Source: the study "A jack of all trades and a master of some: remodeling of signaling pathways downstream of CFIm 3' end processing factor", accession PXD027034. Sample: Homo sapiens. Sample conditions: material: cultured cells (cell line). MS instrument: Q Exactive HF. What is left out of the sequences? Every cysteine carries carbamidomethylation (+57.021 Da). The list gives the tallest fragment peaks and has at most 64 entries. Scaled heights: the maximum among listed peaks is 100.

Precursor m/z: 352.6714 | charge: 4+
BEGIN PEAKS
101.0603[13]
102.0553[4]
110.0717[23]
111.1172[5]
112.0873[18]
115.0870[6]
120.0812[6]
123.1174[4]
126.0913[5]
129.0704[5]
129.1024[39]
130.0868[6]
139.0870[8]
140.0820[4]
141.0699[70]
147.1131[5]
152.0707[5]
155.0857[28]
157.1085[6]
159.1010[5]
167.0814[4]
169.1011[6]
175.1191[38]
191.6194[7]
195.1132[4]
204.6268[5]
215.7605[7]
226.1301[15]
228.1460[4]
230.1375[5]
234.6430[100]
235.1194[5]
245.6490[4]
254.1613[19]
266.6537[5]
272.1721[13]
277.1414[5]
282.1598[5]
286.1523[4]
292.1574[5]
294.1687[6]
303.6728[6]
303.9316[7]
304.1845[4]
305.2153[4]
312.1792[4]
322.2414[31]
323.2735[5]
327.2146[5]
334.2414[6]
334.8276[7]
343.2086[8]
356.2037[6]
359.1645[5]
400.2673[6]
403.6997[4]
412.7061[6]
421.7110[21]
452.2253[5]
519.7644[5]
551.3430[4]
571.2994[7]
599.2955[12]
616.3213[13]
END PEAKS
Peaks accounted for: 175.1191 is y1, 234.6430 is y3 2+, 292.1574 is y4 2+, 356.2037 is y5 2+, 254.1613 is b2, 157.1085 is y1-H2O, 226.1301 is y3-NH3 2+, 452.2253 is b4-H3PO4, 599.2955 is b5-H3PO4, 421.7110 is b7-H3PO4 2+, 102.0553 is imm E, 110.0717 is imm H, 112.0873 is imm R-NH3, 120.0812 is imm F
First choice: RPES[+79.9663]FKDHRR 0.99
PTMs: phosphorylation on S4
Elemental formula: C56H91N22O19P
Monoisotopic mass: 1406.6568 Da
Error: -0.2 ppm
Explained intensity: 39%
Backbone bonds with an ion: 5 of 9
Protein match: Zinc finger protein 644 (ZNF644, Q9H582)
Location: 796-805